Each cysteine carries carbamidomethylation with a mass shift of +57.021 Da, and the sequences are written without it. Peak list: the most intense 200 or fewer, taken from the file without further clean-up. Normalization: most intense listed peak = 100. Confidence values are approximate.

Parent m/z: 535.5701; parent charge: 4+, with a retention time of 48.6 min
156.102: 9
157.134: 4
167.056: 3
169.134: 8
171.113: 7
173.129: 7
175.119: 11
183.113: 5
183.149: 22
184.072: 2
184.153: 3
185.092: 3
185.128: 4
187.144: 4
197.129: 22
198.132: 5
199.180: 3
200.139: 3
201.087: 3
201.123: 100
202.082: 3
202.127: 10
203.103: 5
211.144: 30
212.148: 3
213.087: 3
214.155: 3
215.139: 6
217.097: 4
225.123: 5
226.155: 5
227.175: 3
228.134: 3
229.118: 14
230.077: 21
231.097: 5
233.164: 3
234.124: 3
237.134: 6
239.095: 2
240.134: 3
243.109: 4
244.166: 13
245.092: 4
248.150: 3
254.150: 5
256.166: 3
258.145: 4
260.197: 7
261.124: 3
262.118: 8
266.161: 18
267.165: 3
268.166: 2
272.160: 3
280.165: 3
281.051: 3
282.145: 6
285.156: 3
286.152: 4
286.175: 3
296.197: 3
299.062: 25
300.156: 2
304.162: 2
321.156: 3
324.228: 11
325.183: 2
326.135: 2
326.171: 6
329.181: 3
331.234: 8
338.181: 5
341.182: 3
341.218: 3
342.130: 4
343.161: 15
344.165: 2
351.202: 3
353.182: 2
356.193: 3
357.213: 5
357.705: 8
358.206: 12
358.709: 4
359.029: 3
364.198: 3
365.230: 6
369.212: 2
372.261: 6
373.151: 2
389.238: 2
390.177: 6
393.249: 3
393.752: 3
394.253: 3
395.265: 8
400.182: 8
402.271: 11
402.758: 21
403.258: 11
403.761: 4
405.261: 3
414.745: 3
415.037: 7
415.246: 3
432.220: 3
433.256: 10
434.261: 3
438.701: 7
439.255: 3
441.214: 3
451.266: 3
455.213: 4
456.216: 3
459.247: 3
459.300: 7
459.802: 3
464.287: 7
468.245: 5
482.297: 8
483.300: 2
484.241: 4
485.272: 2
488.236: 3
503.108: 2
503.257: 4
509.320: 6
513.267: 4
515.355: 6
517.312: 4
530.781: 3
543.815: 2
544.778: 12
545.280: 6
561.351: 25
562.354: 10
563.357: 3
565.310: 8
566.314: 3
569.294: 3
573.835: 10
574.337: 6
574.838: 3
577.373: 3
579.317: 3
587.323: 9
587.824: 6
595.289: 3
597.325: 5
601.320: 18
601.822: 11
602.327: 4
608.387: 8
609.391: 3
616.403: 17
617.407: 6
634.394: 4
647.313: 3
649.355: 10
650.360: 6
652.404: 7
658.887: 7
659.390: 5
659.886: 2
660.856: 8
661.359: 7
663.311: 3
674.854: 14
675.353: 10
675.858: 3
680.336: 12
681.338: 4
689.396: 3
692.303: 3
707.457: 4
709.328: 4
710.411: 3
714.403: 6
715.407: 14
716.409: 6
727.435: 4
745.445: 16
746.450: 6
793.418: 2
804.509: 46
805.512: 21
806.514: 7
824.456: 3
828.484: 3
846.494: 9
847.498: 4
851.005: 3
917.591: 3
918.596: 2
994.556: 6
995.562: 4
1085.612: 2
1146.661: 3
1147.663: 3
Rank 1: DIPLIASLGINDIPVVHKPK - secure, 99%
PTMs: none
Molecular formula: C99H167N25O27
Calculated monoisotopic mass: 2138.2463 Da
Error: +2.3 ppm
Bond coverage: 13 of 19
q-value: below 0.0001
Species: Aliivibrio salmonicida
Residues the ladder does not order: D1-I2, I5-S7, G9-I10, N11-D12, P19-K20
Peaks accounted for: 244.166 y2, 372.261 y3, 509.320 y4, 608.387 y5, 707.457 y6, 804.509 y7, 402.758 y7^2, 917.591 y8, 459.300 y8^2, 1146.661 y10, 573.835 y10^2, 658.887 y12^2, 851.005 y16^2, 229.118 b2, 326.171 b3, 439.255 b4, 710.411 b7, 226.155 y2-18, 201.123 a2, 240.134 internal-SLG-18, 254.150 internal-IAS-18, 258.145 internal-SLG, 272.160 internal-IAS, 285.156 internal-GIN, 296.197 internal-PVV, 324.228 internal-IPL, 329.181 internal-ASLG, 343.161 internal-IND, 365.230 internal-VHK, 395.265 internal-PLIA, 400.182 internal-GIND, 433.256 internal-PVVH, 482.297 internal-PLIAS, 561.351 internal-PVVHK, 202.127 a2 isotope, 344.165 internal-IND isotope, 403.258 y7^2 isotope, 403.761 y7^2 2nd isotope, 434.261 internal-PVVH isotope, 459.802 y8^2 isotope, 483.300 internal-PLIAS isotope, 562.354 internal-PVVHK isotope, 563.357 internal-PVVHK 2nd isotope, 574.337 y10^2 isotope, 574.838 y10^2 2nd isotope, 609.391 y5 isotope, 659.390 y12^2 isotope, 659.886 y12^2 2nd isotope, 805.512 y7 isotope, 806.514 y7 2nd isotope, 918.596 y8 isotope, 1147.663 y10 isotope
Probable second peptide in the scan: FNQIGSLTETLAAIK (3+), giving 260.197 y2, 262.118 b2, 331.234 y3, 390.177 b3, 402.271 y4, 515.355 y5, 616.403 y6, 647.313 b6, 745.445 y7, 846.494 y8

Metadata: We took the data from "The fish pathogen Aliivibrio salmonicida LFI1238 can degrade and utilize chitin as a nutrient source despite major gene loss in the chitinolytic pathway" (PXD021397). Source organism: Aliivibrio salmonicida LFI1238. Conditions of this sample: strain: LFI1238; medium: minimal medium with 1% beta-chitin as sole carbon source; time: mid-exponential phase. enzyme=trypsin. The fragmentation method was HCD, and the measurements were made on Q Exactive.